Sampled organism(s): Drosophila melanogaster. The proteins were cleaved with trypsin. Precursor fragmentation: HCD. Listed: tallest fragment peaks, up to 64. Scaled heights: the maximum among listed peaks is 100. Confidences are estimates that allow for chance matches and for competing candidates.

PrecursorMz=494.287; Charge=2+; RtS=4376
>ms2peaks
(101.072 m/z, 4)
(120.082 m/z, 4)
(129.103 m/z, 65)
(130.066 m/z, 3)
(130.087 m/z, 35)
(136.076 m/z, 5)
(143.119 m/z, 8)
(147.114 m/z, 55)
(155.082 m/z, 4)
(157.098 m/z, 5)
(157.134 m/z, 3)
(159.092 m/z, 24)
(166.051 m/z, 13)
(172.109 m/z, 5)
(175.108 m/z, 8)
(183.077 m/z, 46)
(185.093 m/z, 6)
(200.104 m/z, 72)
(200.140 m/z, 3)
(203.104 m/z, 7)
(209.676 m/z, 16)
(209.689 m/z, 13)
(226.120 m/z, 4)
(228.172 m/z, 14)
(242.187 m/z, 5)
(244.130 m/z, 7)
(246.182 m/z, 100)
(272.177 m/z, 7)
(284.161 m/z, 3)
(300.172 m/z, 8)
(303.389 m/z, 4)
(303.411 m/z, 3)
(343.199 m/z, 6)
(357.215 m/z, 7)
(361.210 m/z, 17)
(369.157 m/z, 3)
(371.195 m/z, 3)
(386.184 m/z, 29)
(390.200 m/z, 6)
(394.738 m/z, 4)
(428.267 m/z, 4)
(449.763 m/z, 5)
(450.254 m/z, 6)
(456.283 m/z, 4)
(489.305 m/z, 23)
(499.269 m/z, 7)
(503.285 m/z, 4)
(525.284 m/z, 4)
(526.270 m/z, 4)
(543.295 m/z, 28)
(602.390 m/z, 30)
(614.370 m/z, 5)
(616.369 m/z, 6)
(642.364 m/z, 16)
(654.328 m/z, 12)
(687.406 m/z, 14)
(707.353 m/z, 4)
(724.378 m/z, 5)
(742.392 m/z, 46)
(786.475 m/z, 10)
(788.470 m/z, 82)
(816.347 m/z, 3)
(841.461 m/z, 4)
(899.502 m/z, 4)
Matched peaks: {"y1": 147.114, "y2": 246.182, "y3": 361.210, "y4": 489.305, "y5": 602.390, "y6": 788.470, "y6 2+": 394.738, "b2": 200.104, "b3": 386.184, "b4": 499.269, "b6": 742.392, "b7": 841.461, "y1-H2O": 129.103, "y1-NH3": 130.087, "y2-H2O": 228.172, "y3-H2O": 343.199, "y7-NH3": 899.502, "y7-H2O 2+": 449.763, "y7-NH3 2+": 450.254, "b2-NH3": 183.077, "b3-NH3": 369.157, "b6-H2O": 724.378, "a2": 172.109, "internal LK": 242.187, "internal KD": 244.130, "internal WL-CO": 272.177, "internal WL": 300.172, "internal LKD": 357.215, "internal WLK": 428.267, "internal LKDV": 456.283, "internal WLKD": 543.295, "imm. Q": 101.072, "imm. W": 159.092}
What it could be: {"AQWLKDVK": "99%"}
Mods: none
Matched intensity: 79%
Bond coverage: 6 of 7
Likely co-fragmented peptide: TTVALINEK, charge 2, m/z 494.79; its peaks: b2 203.104, y3 390.200, y4 503.285, y5 616.369, y6 687.406, y7 786.475